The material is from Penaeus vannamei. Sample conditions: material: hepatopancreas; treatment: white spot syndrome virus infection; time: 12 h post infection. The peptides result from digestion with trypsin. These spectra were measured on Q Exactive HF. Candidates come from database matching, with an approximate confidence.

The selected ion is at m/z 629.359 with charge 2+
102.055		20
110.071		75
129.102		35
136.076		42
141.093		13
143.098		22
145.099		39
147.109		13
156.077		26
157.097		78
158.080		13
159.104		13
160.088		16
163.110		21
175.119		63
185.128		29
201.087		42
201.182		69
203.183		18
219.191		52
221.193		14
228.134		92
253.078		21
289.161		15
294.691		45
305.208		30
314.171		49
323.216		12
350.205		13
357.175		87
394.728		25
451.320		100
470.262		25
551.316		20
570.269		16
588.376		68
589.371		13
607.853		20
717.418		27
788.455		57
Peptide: QDLLAEHK[+304.2054] [almost certain, 98%]
Mods: an iTRAQ 8-plex tag on K8; Cleavages seen: 5 of 7; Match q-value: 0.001; Protein match: Uncharacterized protein (C7M84_009120, A0A423T7S0); Residues: 508-515; Taxon: Penaeus vannamei; Neutral mass: 1256.703 Da; Stretches of unproven order: Q1-L3
Interpreted peaks:
102.055		20 (immonium E)
110.071		75 (immonium H)
129.102		35 (?)
136.076		42 (?)
141.093		13 (?)
143.098		22 (?)
145.099		39 (?)
147.109		13 (?)
156.077		26 (?)
157.097		78 (?)
158.080		13 (?)
159.104		13 (?)
160.088		16 (?)
163.110		21 (?)
175.119		63 (?)
185.128		29 (?)
201.087		42 (?)
201.182		69 (?)
203.183		18 (?)
219.191		52 (?)
221.193		14 (?)
228.134		92 (?)
253.078		21 (?)
289.161		15 (?)
294.691		45 (?)
305.208		30 (?)
314.171		49 (int LAE)
323.216		12 (?)
350.205		13 (?)
357.175		87 (b3)
394.728		25 (y4++)
451.320		100 (y1)
470.262		25 (b4)
551.316		20 (?)
570.269		16 (?)
588.376		68 (y2)
589.371		13 (?)
607.853		20 (?)
717.418		27 (y3)
788.455		57 (y4)